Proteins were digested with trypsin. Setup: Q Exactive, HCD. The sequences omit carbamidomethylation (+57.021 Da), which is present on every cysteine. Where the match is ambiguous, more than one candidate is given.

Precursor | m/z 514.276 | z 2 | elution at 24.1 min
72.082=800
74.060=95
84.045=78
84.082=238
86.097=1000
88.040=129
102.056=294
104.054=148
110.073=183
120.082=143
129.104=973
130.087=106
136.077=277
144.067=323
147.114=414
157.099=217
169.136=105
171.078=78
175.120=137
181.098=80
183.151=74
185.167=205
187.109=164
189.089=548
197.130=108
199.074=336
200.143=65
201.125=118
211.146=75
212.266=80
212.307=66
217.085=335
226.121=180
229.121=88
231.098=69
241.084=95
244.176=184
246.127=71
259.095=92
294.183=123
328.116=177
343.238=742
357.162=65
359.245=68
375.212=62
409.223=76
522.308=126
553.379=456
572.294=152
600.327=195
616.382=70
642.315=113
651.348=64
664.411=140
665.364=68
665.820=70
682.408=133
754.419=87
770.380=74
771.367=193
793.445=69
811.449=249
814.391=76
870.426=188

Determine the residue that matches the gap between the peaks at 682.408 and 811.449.
The difference is 129.041, which corresponds to glutamate (E), residue mass 129.043.

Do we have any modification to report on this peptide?
No reportable modification.

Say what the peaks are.
- y1, 147.11
- y3, 343.24
- y5, 553.38
- y6, 682.41
- y7, 811.45
- b2, 217.09
- y1-H2O, 129.10
- y1-NH3, 130.09
- y6-H2O, 664.41
- y7-H2O, 793.45
- b2-H2O, 199.07
- b3-H2O, 328.12
- a1, 88.04
- a2, 189.09
- internal-PV-CO, 169.14
- internal-PL-CO, 183.15
- internal-PV, 197.13
- internal-PL, 211.15
- internal-TE, 231.10
- internal-EE-H2O, 241.08
- internal-EE, 259.10
- Imm-V, 72.08
- Imm-T, 74.06
- Imm-E-H2O, 84.05
- Imm-K-NH3, 84.08
- Imm-L/I, 86.10
- Imm-E, 102.06

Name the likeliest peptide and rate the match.
1) DTEEPLPVK	near certain